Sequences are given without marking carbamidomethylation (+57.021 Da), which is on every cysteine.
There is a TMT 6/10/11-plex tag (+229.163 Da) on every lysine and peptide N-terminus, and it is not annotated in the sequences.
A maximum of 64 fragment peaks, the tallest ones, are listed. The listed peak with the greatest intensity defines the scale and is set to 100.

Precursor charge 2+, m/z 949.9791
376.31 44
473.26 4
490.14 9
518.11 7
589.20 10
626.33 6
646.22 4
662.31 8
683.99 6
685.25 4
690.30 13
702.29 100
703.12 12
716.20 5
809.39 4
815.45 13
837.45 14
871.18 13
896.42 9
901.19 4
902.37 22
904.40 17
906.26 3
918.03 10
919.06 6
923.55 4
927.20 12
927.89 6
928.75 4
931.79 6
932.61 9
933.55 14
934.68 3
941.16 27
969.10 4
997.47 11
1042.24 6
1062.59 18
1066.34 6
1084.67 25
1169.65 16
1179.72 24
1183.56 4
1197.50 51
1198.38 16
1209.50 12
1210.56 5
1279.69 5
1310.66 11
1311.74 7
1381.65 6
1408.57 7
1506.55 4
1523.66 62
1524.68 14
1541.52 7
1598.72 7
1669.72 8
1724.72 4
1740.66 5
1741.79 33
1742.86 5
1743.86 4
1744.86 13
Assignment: AGCATFCSLPNDK [near certain]
Modified residues: only the fixed ones
Formula: C75[13C]8H133N19[15N]2O25S2
Theoretical neutral mass: 1897.9432 Da
Precursor error: +0.2 ppm
Share of listed intensity explained: 70%
Bond coverage: 11 of 12
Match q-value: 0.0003
Species: Homo sapiens
Precursor neutral mass: 1897.944 Da
Specificity: one end was not made by the enzyme
Interpreted peaks:
y4	702.29
b12	1523.66
b9	1197.50
y1	376.31
precursor-H2O++	941.16
b8	1084.67
b9-H2O	1179.72
y6	902.37
y7	1062.59
b9 M+1	1198.38
b6	837.45
b12 M+1	1524.68
y5	815.45
b5	690.30
y8	1209.50
y4 M+1	703.12
b7	997.47
y9	1310.66
b4	589.20
a3	490.14
a5	662.31
y12	1598.72
b3	518.11
b11	1408.57
y9 M+1	1311.74
y11	1541.52
b8-H2O	1066.34
y10	1381.65
y8 M+1	1210.56
a6	809.39
b12-NH3	1506.55
y4-NH3	685.25
y2-H2O	473.26

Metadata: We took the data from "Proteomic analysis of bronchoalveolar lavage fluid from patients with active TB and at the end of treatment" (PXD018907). Material from Homo sapiens was analysed. Conditions of this sample: material: bronchoalveolar lavage fluid supernatant; mixed groups: active TB pretreatment and end of treatment in one TMT set; extract: albumin and IgG depleted, C18 StageTip fractionated peptides; fraction: fraction 5. Enzyme: trypsin. Instrument used: Orbitrap Fusion Lumos. Fragmentation used: CID. MS2 resolution: low (0.5 m/z tolerance).